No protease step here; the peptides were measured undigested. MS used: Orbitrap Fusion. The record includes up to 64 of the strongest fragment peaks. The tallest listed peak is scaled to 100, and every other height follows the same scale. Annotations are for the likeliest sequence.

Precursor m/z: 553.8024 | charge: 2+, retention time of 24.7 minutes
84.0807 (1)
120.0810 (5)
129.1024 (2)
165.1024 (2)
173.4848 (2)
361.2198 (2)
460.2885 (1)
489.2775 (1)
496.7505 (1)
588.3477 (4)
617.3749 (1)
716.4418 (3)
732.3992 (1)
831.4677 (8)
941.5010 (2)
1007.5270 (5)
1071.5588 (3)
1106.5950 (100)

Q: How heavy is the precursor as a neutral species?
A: Neutral mass = 2 × (m/z − 1.00728) = 1105.590 Da.

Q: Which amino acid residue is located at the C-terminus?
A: Valine, i.e. V.

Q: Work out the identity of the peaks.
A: 361.2198 = y3+ +SRV, 460.2885 = y4+ +V, 588.3477 = y5+ +Q, 716.4418 = y6+ +K, 831.4677 = y7+ +D, 1106.5950 = prec+, 84.0807 = imm(K-NH3), 120.0810 = imm(F)

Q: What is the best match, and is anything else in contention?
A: FQDKQVSRV
How sure: confident, 99%